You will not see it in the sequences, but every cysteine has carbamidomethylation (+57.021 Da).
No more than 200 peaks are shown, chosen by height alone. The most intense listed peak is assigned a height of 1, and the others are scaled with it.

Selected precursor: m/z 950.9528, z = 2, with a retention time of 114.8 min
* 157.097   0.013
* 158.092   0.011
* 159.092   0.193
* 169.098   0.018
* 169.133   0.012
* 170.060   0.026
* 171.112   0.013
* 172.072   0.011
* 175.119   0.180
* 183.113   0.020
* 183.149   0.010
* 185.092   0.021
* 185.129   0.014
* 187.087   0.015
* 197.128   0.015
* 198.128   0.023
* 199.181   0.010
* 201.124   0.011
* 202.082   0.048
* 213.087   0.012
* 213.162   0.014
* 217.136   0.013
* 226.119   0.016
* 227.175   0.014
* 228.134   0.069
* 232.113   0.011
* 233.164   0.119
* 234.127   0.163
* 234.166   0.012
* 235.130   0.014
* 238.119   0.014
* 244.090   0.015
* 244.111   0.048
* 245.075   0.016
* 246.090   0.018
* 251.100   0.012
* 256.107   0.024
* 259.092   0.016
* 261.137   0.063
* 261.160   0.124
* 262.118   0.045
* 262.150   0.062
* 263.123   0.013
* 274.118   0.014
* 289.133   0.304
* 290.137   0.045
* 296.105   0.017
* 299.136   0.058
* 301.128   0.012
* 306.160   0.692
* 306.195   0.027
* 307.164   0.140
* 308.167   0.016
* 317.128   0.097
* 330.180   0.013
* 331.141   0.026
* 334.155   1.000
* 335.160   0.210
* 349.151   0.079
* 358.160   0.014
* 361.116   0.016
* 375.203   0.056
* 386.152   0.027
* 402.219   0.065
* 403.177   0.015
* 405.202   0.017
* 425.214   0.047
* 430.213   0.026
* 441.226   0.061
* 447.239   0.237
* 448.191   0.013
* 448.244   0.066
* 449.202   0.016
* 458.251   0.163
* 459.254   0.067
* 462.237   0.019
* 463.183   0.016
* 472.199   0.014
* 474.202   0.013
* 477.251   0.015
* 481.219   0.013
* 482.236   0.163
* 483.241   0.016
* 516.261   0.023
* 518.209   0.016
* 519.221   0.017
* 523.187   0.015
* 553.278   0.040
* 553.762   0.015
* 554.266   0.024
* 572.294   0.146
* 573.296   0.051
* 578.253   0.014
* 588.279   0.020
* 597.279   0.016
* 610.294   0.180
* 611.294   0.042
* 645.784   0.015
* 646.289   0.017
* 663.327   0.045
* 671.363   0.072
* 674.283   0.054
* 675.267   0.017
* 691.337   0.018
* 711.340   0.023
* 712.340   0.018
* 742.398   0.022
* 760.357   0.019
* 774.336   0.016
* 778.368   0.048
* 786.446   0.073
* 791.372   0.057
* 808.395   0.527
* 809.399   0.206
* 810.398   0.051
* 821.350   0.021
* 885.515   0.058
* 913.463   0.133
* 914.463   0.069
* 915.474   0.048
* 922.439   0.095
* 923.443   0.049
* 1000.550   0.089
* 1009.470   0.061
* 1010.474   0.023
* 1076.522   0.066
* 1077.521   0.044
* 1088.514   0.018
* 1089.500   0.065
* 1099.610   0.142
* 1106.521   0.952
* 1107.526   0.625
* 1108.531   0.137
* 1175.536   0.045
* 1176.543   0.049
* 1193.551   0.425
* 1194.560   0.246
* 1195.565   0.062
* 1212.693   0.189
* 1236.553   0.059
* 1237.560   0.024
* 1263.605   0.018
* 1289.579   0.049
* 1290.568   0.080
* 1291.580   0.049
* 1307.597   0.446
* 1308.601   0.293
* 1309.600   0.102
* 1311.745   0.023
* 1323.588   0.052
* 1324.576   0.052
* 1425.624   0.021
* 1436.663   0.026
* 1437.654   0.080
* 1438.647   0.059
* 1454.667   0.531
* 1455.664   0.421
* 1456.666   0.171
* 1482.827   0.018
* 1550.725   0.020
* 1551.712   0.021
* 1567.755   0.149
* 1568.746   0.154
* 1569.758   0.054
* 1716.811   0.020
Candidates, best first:
- WFIFNSPSNPTGAGYSR | almost certain
Modifications: none; Calculated mass: 1899.8904 Da; Precursor error: +0.3 ppm; Bonds covered: 15 of 16; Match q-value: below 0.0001; Measured neutral mass: 1899.891 Da; Order not shown by the fragments: W1-F2
Identified fragments: 157.10 = int(SP-CO); 158.09 = y1-NH3+; 159.09 = imm(W); 175.12 = y1+; 185.09 = int(SP); 202.08 = int(NS); 233.16 = int(FI-CO); 234.17 = int(FI-CO) iso1; 261.16 = int(FI); 262.12 = int(FN); 262.15 = y2+; 263.12 = int(FN) iso1; 299.14 = int(NSP); 306.16 = a2+; 307.16 = a2+ iso1; 308.17 = a2+ iso2; 331.14 = int(FNS-H2O); 334.16 = b2+; 335.16 = b2+ iso1; 349.15 = int(FNS); 375.20 = int(IFN); 425.21 = y3+; 447.24 = b3+; 448.24 = b3+ iso1; 462.24 = int(IFNS); 482.24 = y4+; 483.24 = y4+ iso1; 553.28 = y5+; 553.76 = y11++; 588.28 = y12-H2O++; 597.28 = y12++; 610.29 = y6+; 611.29 = y6+ iso1; 645.78 = y13-NH3++; 646.29 = y13-NH3++ iso1; 711.34 = y7+; 712.34 = y7+ iso1; 791.37 = y8-NH3+; 808.40 = y8+; 809.40 = y8+ iso1; 810.40 = y8+ iso2; 922.44 = y9+; 923.44 = y9+ iso1; 1009.47 = y10+; 1010.47 = y10+ iso1; 1088.51 = y11-H2O+; 1089.50 = y11-NH3+; 1106.52 = y11+; 1107.53 = y11+ iso1; 1108.53 = y11+ iso2; 1175.54 = y12-H2O+; 1176.54 = y12-H2O+ iso1; 1193.55 = y12+; 1194.56 = y12+ iso1; 1195.57 = y12+ iso2; 1289.58 = y13-H2O+; 1290.57 = y13-NH3+; 1291.58 = y13-NH3+ iso1; 1307.60 = y13+; 1308.60 = y13+ iso1; 1309.60 = y13+ iso2; 1436.66 = y14-H2O+; 1454.67 = y14+; 1455.66 = y14+ iso1; 1456.67 = y14+ iso2; 1550.73 = y15-NH3+; 1567.76 = y15+; 1568.75 = y15+ iso1; 1569.76 = y15+ iso2
Probable co-eluting peptide: LNMDEFAMGSSNETSCYGNAVNPWR [z=3] - 228.13 = b2+; 458.25 = y3+; 474.20 = b4+; 572.29 = y4+; 671.36 = y5+; 742.40 = y6+; 821.35 = b7+; 913.46 = y8+; 1076.52 = y9+; 1236.55 = y10+; 1323.59 = y11+

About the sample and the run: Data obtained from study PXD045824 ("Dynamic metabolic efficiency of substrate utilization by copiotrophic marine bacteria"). Species listed for the study: Alteromonas macleodii and Ruegeria pomeroyi DSS-3. The sample: strain: DSS-3; material: cells; medium: acetate. The proteins underwent trypsin digestion. The mass spectrometer was Orbitrap Fusion.